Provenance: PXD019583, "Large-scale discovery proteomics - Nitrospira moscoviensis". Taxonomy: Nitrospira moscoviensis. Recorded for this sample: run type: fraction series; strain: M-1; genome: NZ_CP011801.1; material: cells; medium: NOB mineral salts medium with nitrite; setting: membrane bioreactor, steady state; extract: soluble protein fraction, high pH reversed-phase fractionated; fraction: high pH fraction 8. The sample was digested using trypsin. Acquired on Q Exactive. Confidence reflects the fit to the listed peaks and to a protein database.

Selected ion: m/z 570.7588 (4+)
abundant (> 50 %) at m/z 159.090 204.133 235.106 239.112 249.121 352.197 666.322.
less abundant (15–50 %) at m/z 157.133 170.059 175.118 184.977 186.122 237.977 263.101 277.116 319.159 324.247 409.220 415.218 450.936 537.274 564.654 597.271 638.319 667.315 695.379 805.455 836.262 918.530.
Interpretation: THIGQEVDFTWTHMFMDGK
Confidence: 90%
Modified residues: none | Formula: C102H146N26O30S2 | Share of listed intensity explained: 63% | Cleavages seen: 8 of 18 | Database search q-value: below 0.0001 | Protein: Alginate export domain-containing protein (NITMOv2_4425, A0A0K2GIM6) | Precursor neutral mass: 2279.006 Da | Residues whose order the peaks leave open: T1-H2, V7-M14, F15-M16, G18-K19
Matched peaks: 159.090 = Imm-W, 186.122 = y2-H2O, 204.133 = y2, 235.106 = int DF-CO, 239.112 = b2, 249.121 = int FT, 263.101 = int DF, 319.159 = y3, 352.197 = b3, 409.220 = b4, 537.274 = b5, 597.271 = y5, 638.319 = a6, 666.322 = b6